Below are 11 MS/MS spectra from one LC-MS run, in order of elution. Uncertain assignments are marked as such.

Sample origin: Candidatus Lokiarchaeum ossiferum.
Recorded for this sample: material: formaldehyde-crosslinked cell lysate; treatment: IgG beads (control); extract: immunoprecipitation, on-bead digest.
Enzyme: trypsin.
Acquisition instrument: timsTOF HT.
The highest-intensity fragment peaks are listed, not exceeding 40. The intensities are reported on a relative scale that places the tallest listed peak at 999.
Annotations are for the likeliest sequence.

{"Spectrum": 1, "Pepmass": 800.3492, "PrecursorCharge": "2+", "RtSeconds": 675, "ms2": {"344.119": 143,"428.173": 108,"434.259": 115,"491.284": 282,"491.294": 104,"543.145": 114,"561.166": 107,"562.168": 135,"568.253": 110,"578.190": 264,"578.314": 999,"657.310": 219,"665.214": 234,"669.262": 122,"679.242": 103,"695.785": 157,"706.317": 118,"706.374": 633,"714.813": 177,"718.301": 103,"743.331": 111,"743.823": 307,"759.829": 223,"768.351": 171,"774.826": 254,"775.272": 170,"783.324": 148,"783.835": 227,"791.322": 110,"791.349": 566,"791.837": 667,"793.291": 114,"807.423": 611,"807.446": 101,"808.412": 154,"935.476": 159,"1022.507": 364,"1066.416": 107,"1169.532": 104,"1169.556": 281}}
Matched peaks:
578.31 y6
791.84 precursor-NH3^2+
706.37 y7
807.42 y8
791.35 precursor-H2O^2+
1022.51 y10
491.28 y5
1169.56 y11
578.19 b6
665.21 b7
657.31 y13^2+
714.81 y14^2+
768.35 precursor-CH4SO^2+
775.27 b8-H2O
935.48 y9
344.12 b4
706.32 y14-NH3^2+
434.26 y4
793.29 b8
743.33 y15^2+
561.17 b6-NH3
Putative peptide: NGDGSM[Oxidation]SQTQSGSTVK, 0.99
Calculated monoisotopic mass: 1598.6842 Da
Precursor mass error: -0.2 ppm
Measured neutral mass: 1598.684 Da
Specificity: one end was not made by the enzyme

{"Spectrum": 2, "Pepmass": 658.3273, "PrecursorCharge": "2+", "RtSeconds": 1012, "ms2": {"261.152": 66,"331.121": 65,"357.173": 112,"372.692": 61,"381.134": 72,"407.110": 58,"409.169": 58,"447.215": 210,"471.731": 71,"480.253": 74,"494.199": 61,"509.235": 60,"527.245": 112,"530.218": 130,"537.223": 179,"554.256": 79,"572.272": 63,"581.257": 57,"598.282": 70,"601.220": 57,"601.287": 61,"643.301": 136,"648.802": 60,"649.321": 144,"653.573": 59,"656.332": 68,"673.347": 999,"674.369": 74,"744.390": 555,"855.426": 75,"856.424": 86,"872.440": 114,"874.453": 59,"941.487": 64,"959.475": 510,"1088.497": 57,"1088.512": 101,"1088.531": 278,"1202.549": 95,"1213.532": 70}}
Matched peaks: -
Putative peptide: no confident match
Measured neutral mass: 1314.640 Da

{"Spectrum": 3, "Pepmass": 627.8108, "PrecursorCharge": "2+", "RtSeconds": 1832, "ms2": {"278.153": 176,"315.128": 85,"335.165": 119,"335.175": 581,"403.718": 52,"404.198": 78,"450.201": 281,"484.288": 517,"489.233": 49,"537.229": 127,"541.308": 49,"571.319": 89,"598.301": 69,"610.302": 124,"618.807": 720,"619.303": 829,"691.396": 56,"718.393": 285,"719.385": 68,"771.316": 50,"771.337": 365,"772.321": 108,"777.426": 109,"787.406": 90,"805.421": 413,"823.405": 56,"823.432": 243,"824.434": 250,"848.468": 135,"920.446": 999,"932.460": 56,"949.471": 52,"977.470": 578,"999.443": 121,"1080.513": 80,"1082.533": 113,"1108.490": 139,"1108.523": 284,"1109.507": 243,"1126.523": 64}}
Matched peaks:
619.30 precursor-NH3^2+
618.81 precursor-H2O^2+
484.29 b4
771.34 y6
999.44 y8
335.17 b6-NH3^2+
571.32 b5
1080.51 b9
823.41 b7
Putative peptide: VRLDSDHEQR, 0.98
Calculated monoisotopic mass: 1253.6113 Da
Precursor mass error: -3.4 ppm
Measured neutral mass: 1253.607 Da
Specificity: one end was not made by the enzyme

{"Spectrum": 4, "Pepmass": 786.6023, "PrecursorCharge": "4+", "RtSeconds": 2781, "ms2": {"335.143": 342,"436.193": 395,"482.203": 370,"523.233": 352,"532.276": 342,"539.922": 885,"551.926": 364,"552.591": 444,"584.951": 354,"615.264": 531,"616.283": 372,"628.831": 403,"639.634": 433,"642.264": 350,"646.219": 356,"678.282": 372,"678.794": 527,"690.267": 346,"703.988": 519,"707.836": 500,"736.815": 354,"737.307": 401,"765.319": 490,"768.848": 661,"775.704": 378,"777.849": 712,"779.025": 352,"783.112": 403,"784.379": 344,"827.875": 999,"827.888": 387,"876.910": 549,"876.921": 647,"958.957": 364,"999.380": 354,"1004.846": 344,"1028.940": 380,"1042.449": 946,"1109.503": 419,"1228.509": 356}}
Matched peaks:
1042.45 y8
777.85 b16^2+
768.85 b16-H2O^2+
876.91 b18^2+
765.32 y6
737.31 y11-NH3^2+
436.19 y3
551.93 b17^3+
1228.51 y9
584.95 b18^3+
736.82 y11-H2O^2+
523.23 y4
642.26 b13^2+
335.14 y2
Putative peptide: TAHHC[Carbamidomethyl]GMGTASTAASIVVYWNYQNSTC[Carbamidomethyl]R, 0.90
Calculated monoisotopic mass: 3142.3808 Da
Precursor mass error: -0.2 ppm
Measured neutral mass: 3142.380 Da
Specificity: one end was not made by the enzyme

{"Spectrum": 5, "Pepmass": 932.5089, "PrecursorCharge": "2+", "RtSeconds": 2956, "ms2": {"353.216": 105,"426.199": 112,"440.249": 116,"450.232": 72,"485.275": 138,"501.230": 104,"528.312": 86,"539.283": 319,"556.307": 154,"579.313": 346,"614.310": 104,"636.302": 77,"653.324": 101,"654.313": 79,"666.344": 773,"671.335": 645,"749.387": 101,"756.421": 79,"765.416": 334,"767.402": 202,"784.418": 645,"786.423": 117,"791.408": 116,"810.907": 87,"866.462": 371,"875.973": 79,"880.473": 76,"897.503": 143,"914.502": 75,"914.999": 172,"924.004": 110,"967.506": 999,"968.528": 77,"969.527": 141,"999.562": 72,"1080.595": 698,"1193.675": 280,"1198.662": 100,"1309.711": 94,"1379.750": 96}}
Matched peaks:
967.51 y9
1080.60 y10
784.42 b8
671.34 b7
539.28 b6-NH3
1193.68 y11
767.40 b8-NH3
556.31 b6
897.50 b9
485.28 b5
924.00 precursor-NH3^2+
653.32 b7-H2O
1379.75 y13
528.31 a6
756.42 a8
654.31 b7-NH3
880.47 b9-NH3
Putative peptide: SQVGLAN[Deamidated]IIFFGIQ[Deamidated]AVGK, 0.85
Calculated monoisotopic mass: 1863.0142 Da
Precursor mass error: -5.9 ppm
Measured neutral mass: 1863.003 Da

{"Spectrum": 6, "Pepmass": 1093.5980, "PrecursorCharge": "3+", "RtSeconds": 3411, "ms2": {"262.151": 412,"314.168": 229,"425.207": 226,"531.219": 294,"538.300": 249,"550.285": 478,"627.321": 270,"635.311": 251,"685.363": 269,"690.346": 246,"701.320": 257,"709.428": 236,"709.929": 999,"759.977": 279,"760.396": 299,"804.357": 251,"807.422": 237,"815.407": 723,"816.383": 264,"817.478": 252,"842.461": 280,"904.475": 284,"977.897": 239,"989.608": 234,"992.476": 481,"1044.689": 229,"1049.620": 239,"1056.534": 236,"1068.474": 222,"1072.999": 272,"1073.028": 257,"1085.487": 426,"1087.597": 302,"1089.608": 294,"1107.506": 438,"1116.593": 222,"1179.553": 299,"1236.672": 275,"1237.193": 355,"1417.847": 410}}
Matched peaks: -
Putative peptide: not identified
Measured neutral mass: 3277.772 Da

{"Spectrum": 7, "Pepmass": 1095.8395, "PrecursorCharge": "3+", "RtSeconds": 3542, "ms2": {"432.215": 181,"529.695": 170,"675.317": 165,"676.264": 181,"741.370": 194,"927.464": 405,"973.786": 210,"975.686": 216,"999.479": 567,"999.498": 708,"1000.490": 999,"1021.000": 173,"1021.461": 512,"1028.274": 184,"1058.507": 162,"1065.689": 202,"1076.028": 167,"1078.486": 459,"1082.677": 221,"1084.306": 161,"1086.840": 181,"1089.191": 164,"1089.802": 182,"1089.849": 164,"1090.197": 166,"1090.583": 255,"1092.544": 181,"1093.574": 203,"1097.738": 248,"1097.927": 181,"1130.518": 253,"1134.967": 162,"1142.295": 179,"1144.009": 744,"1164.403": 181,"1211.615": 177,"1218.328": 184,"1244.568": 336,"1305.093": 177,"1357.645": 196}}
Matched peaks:
1144.01 b19^2+
999.48 y8
1021.46 b17^2+
1078.49 b18^2+
1244.57 y10
1130.52 y9
1357.65 y11
432.22 y3
676.26 b6
675.32 y5
Putative peptide: ADNNFNKEQQ[Deamidated]N[Deamidated]AFYEILNMPNLNEEQR, 0.10; ADNNFNKEQ[Deamidated]QN[Deamidated]AFYEILNMPNLNEEQR, 0.10; ADN[Deamidated]NFNKEQQN[Deamidated]AFYEILNMPNLNEEQR, 0.05; ADNN[Deamidated]FNKEQQN[Deamidated]AFYEILNMPNLNEEQR, 0.05
Localization is not certain.
Measured neutral mass: 3284.497 Da

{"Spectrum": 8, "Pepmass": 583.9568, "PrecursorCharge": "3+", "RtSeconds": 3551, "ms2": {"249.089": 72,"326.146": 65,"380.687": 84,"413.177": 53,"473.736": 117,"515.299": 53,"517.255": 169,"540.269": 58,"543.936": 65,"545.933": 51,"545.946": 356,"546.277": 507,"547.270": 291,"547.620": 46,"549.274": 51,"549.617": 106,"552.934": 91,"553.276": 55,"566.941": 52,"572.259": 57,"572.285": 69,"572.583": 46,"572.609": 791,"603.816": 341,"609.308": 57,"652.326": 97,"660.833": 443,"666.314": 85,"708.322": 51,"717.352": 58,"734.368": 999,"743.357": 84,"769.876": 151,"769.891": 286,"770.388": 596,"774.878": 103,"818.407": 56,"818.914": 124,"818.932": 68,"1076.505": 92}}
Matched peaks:
734.37 y11^2+
546.28 y13^3+ iso1
660.83 y10^2+
545.95 y13^3+
603.82 y9^2+
547.27 y8^2+
769.89 y12^2+
473.74 y7^2+
652.33 y10-NH3^2+
1076.51 y8-NH3
743.36 y6-NH3
818.41 y13^2+
413.18 b4-NH3
Putative peptide: NPAFNLFWAGWDRR, 0.99
Calculated monoisotopic mass: 1748.8536 Da
Precursor mass error: -2.8 ppm
Measured neutral mass: 1748.849 Da
Specificity: one end was not made by the enzyme

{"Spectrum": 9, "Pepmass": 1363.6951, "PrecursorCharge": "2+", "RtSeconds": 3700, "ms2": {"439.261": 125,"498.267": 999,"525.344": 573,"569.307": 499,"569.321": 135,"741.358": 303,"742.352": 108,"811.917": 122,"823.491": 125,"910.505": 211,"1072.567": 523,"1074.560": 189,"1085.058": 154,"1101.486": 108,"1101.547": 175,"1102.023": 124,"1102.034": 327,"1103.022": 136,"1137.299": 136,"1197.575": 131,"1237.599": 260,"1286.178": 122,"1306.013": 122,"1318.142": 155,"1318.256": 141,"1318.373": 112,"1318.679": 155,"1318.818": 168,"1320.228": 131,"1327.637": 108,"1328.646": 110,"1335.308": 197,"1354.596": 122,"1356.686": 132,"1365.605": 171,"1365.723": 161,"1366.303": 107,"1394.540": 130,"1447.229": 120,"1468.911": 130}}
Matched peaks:
498.27 y4
525.34 b5
569.31 y5
741.36 y7
Putative peptide: LQAVLPAESNFYNPVDIIGDAPPER selected as M+1, 0.30; LQAVLPAESN[Deamidated]FYNPVDIIGDAPPER, 0.05; LQAVLPAESNFYN[Deamidated]PVDIIGDAPPER, 0.05
Measured neutral mass: 2725.376 Da (M+1 peak)

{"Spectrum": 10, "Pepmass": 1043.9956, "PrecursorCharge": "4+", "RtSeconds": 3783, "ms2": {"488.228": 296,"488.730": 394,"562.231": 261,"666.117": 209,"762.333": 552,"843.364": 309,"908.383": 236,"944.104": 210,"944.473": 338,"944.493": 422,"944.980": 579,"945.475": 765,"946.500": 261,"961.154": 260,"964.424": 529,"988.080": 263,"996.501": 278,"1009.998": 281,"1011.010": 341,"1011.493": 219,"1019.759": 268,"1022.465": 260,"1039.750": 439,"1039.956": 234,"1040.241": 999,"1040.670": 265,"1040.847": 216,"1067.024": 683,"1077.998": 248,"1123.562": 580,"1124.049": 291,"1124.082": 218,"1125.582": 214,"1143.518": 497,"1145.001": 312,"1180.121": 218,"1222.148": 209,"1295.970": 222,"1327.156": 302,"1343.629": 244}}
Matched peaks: -
Putative peptide: unknown
Measured neutral mass: 4171.953 Da

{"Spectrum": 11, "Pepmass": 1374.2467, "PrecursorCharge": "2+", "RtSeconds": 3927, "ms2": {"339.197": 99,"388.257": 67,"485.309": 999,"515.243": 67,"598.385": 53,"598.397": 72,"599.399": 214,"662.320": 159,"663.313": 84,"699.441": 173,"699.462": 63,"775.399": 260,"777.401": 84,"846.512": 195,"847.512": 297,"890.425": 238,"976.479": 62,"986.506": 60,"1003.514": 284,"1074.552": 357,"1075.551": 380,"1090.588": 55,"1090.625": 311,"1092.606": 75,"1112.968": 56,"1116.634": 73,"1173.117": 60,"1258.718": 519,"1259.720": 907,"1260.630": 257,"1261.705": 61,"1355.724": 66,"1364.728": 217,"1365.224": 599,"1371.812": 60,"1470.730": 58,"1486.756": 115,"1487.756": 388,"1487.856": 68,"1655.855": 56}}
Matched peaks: -
Putative peptide: no confident match
Measured neutral mass: 2746.479 Da